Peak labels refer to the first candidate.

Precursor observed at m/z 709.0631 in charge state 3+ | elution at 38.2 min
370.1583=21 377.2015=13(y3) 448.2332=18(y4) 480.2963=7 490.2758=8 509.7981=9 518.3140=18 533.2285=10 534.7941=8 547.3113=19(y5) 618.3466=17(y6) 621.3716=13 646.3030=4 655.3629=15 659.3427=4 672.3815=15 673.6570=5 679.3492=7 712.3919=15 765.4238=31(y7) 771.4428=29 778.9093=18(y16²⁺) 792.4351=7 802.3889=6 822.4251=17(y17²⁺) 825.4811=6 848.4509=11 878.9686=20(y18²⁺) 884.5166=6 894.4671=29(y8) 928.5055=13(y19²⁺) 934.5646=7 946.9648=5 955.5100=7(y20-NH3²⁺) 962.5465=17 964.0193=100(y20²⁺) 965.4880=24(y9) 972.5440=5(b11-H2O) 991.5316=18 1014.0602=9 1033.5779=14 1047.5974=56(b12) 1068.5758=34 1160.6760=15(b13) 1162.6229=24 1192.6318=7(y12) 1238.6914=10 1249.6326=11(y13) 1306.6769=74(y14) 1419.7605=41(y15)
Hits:
  VVAVLSHLGGGGLAEFAVATEK, 99%
Modified residues: none
Chemical formula: C96H157N25O29
Calculated mass: 2124.1579 Da
Matched intensity: 60%
Bonds covered: 17 of 21
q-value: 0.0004
Precursor neutral mass: 2124.167 Da
Stretches of unproven order: T20-K22

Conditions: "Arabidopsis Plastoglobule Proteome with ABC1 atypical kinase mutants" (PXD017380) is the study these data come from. The sample under study is from Arabidopsis thaliana. Sample conditions: strain: Col-0; time: 2.5 weeks growth; medium: soil, 16 hour photoperiod. Proteolysis: trypsin. Measurements were performed with Q Exactive as the instrument.